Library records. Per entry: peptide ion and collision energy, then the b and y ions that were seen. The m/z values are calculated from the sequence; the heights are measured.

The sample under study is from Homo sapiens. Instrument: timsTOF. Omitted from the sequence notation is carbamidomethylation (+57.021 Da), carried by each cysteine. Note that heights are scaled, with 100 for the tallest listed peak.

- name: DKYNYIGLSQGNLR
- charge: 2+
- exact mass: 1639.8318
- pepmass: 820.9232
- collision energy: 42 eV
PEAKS
(288.203 | 100) "y2+"
(521.235 | 84) "b4+"
(587.326 | 50) "y5+"
(674.358 | 74) "y6+"
(684.299 | 29) "b5+"
(787.442 | 72) "y7+"
(844.464 | 48) "y8+"
(957.548 | 48) "y9+"
(1120.611 | 32) "y10+"
(1234.654 | 22) "y11+"

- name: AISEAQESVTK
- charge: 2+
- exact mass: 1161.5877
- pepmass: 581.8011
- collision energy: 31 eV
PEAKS
(272.160 | 43) "b3+"
(347.229 | 22) "y3+"
(401.203 | 48) "b4+"
(434.261 | 37) "y4+"
(472.240 | 21) "b5+"
(563.304 | 51) "y5+"
(600.299 | 27) "b6+"
(691.362 | 78) "y6+"
(762.399 | 100) "y7+"
(816.373 | 3) "b8+"
(891.442 | 56) "y8+"
(978.474 | 99) "y9+"
(1091.558 | 23) "y10+"

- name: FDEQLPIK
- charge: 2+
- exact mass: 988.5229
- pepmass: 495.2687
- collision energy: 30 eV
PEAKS
(263.103 | 100) "b2+"
(357.250 | 98) "y3+"
(470.334 | 65) "y4+"
(598.392 | 89) "y5+"
(633.288 | 64) "b5+"
(727.435 | 85) "y6+"
(842.462 | 78) "y7+"

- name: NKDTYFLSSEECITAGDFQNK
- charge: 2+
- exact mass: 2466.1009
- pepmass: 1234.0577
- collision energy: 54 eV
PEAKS
(536.283 | 67) "y4+"
(651.310 | 39) "y5+"
(769.352 | 39) "b6+"
(779.368 | 88) "y7+"
(880.416 | 100) "y8+"
(882.436 | 22) "b7+"
(969.468 | 88) "b8+"

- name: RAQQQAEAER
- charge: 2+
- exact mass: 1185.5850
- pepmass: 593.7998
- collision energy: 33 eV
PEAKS
(484.263 | 98) "b4+"
(504.241 | 100) "y4+"
(612.321 | 49) "b5+"
(703.337 | 69) "y6+"
(812.401 | 91) "b7+"
(883.438 | 16) "b8+"
(1012.481 | 94) "b9+"

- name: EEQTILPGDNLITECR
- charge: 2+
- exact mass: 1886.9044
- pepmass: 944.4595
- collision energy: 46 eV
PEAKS
(488.199 | 60) "b4+"
(565.240 | 43) "y4+"
(601.283 | 100) "b5+"
(678.324 | 46) "y5+"
(714.367 | 36) "b6+"
(905.451 | 50) "y7+"
(1077.499 | 40) "y9+"
(1174.552 | 49) "y10+"
(1287.636 | 46) "y11+"

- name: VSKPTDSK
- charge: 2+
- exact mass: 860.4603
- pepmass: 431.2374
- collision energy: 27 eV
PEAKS
(234.145 | 59) "y2+"
(450.219 | 52) "y4+"
(547.272 | 63) "y5+"
(675.367 | 33) "y6+"
(715.362 | 50) "b7+"
(762.399 | 100) "y7+"

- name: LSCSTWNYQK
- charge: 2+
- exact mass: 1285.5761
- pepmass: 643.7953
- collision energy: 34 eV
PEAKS
(275.171 | 32) "y2+"
(361.154 | 27) "b3+"
(438.235 | 61) "y3+"
(549.234 | 32) "b5+"
(552.278 | 38) "y4+"
(738.357 | 70) "y5+"
(839.405 | 63) "y6+"
(926.437 | 100) "y7+"
(1012.419 | 21) "b8+"
(1086.467 | 42) "y8+"
(1173.499 | 26) "y9+"